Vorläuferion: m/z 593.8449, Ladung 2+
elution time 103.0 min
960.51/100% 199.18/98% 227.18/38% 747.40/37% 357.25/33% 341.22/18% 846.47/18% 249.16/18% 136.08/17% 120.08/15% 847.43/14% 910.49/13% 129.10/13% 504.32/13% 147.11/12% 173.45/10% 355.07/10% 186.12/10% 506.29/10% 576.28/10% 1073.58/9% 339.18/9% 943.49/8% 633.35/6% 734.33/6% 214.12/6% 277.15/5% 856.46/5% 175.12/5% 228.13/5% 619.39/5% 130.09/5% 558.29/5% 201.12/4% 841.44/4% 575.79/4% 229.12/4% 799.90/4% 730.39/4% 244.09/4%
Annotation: 147.11 (y1 +K) | 357.25 (y3 +PI) | 504.32 (y4 +F) | 747.40 (y6 +NE) | 846.47 (y7 +V) | 960.51 (y8 +N) | 227.18 (b2 +LI) | 341.22 (b3 +N) | 129.10 (y1-H2O) | 130.09 (y1-NH3) | 943.49 (y8-NH3) | 199.18 (a2) | 186.12 (int(NV-CO)) | 214.12 (int(NV)) | 228.13 (int(IN)) | 244.09 (int(NE)) | 120.08 (imm(F))
Candidates:
- LINVNEFPIK - 0.99
Modifications: none
Elemental formula: C56H91N13O15
Precursor error: -0.4 ppm

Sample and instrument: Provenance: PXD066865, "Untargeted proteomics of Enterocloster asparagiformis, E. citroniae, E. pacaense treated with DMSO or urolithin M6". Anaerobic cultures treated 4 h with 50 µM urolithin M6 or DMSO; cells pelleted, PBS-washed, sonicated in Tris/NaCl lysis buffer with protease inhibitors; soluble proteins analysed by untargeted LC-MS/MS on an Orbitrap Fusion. enzyme=trypsin. Instrument: Orbitrap Fusion.